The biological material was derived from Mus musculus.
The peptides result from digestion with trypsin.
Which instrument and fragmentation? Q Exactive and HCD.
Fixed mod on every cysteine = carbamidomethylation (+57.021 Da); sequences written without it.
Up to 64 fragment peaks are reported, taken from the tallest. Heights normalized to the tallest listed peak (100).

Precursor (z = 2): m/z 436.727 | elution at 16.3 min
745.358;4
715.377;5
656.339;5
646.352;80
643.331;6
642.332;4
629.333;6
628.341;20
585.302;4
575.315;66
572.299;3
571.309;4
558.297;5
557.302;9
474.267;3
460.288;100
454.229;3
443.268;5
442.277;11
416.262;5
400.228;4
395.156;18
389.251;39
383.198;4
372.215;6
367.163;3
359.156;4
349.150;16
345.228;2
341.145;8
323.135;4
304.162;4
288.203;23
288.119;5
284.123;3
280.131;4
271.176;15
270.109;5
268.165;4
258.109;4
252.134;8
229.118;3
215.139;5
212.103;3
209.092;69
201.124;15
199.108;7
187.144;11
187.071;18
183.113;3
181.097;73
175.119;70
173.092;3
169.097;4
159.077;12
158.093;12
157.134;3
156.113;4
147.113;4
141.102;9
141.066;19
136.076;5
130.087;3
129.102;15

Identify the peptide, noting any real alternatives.
EPADATIR (confidence 99%)

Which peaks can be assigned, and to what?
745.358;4 [none]
715.377;5 [none]
656.339;5 [none]
646.352;80 [y6]
643.331;6 [none]
642.332;4 [none]
629.333;6 [none]
628.341;20 [y6-18]
585.302;4 [none]
575.315;66 [y5]
572.299;3 [none]
571.309;4 [none]
558.297;5 [none]
557.302;9 [y5-18]
474.267;3 [none]
460.288;100 [y4]
454.229;3 [none]
443.268;5 [none]
442.277;11 [y4-18]
416.262;5 [none]
400.228;4 [none]
395.156;18 [b4-18]
389.251;39 [y3]
383.198;4 [none]
372.215;6 [none]
367.163;3 [none]
359.156;4 [int(ADAT)]
349.150;16 [none]
345.228;2 [none]
341.145;8 [none]
323.135;4 [none]
304.162;4 [none]
288.203;23 [y2]
288.119;5 [int(DAT)]
284.123;3 [int(PAD)]
280.131;4 [b3-18]
271.176;15 [y2-17]
270.109;5 [int(DAT-18)]
268.165;4 [none]
258.109;4 [int(ADA)]
252.134;8 [none]
229.118;3 [none]
215.139;5 [int(TI)]
212.103;3 [none]
209.092;69 [b2-18]
201.124;15 [none]
199.108;7 [a2]
187.144;11 [int(TI-28)]
187.071;18 [int(AD)]
183.113;3 [none]
181.097;73 [none]
175.119;70 [y1]
173.092;3 [int(AT)]
169.097;4 [int(PA)]
159.077;12 [int(AD-28)]
158.093;12 [y1-17]
157.134;3 [none]
156.113;4 [none]
147.113;4 [none]
141.102;9 [int(PA-28)]
141.066;19 [none]
136.076;5 [none]
130.087;3 [none]
129.102;15 [none]

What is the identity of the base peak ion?
mz=460.288; ion=y4; description=the last 4 residues (ATIR), charge 1+

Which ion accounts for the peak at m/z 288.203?
Peak m/z 288.203 -> y2: the last 2 residues (IR), charge 1+.